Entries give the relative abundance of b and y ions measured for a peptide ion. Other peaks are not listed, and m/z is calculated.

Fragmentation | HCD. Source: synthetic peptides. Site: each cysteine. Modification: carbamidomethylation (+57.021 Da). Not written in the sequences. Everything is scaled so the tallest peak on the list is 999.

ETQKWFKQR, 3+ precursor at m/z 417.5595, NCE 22
```text
[175.1190]=200 [y1]
[216.1399]=133 [y3++]
[231.0975]=133 [b2]
[289.6741]=311 [y4++]
[303.1775]=466 [y2]
[382.7137]=533 [y5++]
[431.2725]=644 [y3]
[446.7612]=755 [y6++]
[510.7905]=999 [y7++]
[538.7798]=89 [b8++]
[561.3143]=843 [y8++]
[578.3409]=222 [y4]
[673.3304]=67 [b5]
[764.4202]=133 [y5]
```

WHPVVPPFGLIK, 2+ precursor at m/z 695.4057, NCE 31
```text
[147.1128]=20 [y1]
[260.1969]=20 [y2]
[324.1455]=999 [b2]
[421.1983]=10 [b3]
[430.3024]=10 [y4]
[520.2667]=10 [b4]
[533.8366]=20 [y10++]
[602.3661]=40 [y11++]
[619.3351]=30 [b5]
[674.4236]=30 [y6]
[771.4763]=569 [y7]
[870.5447]=90 [y8]
[969.6132]=20 [y9]
[1017.5305]=10 [b9]
[1066.6659]=699 [y10]
```

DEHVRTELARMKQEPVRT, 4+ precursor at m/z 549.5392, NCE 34
```text
[120.0655]=80 [y1]
[236.6475]=90 [y4++]
[245.0768]=100 [b2]
[276.1666]=30 [y2]
[319.1562]=80 [b5++]
[369.6801]=30 [b6++]
[375.2350]=40 [y3]
[382.1357]=170 [b3]
[403.2108]=20 [b10+++]
[434.2014]=80 [b7++]
[443.5871]=20 [y11+++]
[472.2878]=470 [y4]
[481.2041]=30 [b4]
[489.5893]=30 [b12+++]
[490.7434]=20 [b8++]
[520.2839]=90 [y13+++]
[532.2755]=60 [b13+++]
[572.3176]=370 [y14+++]
[572.8164]=20 [y9++]
[575.2897]=110 [b14+++]
[601.3304]=100 [y5]
[604.3126]=20 [b10++]
[605.3403]=909 [y15+++]
[607.6406]=20 [b15+++]
[608.3350]=90 [y10++]
[640.6634]=10 [b16+++]
[651.0267]=999 [y16+++]
[664.8770]=150 [y11++]
[669.8328]=20 [b11++]
[694.0408]=50 [y17+++]
[729.3890]=100 [y6]
[733.8802]=70 [b12++]
[779.9221]=90 [y13++]
[857.4839]=20 [y7]
[862.4308]=30 [b14++]
[867.3955]=10 [b7]
```

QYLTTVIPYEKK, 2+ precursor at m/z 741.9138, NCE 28
```text
[147.1128]=50 [y1]
[275.2078]=140 [y2]
[292.1292]=330 [b2]
[404.2504]=50 [y3]
[405.2133]=250 [b3]
[506.2609]=50 [b4]
[539.8108]=70 [y9++]
[567.3137]=30 [y4]
[596.3528]=30 [y10++]
[664.3665]=999 [y5]
[668.8610]=30 [b11++]
[677.8845]=40 [y11++]
[706.3770]=50 [b6]
[777.4505]=400 [y6]
[819.4611]=30 [b7]
[876.5189]=240 [y7]
[977.5666]=350 [y8]
[1078.6143]=519 [y9]
[1191.6984]=390 [y10]
[1354.7617]=20 [y11]
```

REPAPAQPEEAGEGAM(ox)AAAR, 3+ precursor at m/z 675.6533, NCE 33
```text
[175.1190]=40 [y1]
[246.1561]=50 [y2]
[268.1365]=10 [y5++]
[276.1505]=90 [b5++]
[286.1510]=40 [b2]
[311.6690]=50 [b6++]
[317.1932]=40 [y3]
[375.6983]=40 [b7++]
[388.2303]=70 [y4]
[424.2247]=20 [b8++]
[425.1978]=10 [y9++]
[454.2408]=390 [b4]
[488.7460]=10 [b9++]
[535.2657]=70 [y5]
[553.2673]=30 [b10++]
[588.7858]=20 [b11++]
[606.3028]=80 [y6]
[617.2966]=10 [b12++]
[622.3307]=270 [b6]
[638.2853]=180 [y13++]
[663.3243]=250 [y7]
[745.8472]=10 [b15++]
[750.3893]=999 [b7]
[792.3669]=70 [y8]
[849.3883]=290 [y9]
[920.4254]=170 [y10]
[976.4847]=60 [b9]
[1049.4680]=120 [y11]
[1105.5272]=60 [b10]
[1176.5643]=30 [b11]
[1178.5106]=30 [y12]
[1233.5858]=20 [b12]
[1275.5634]=130 [y13]
```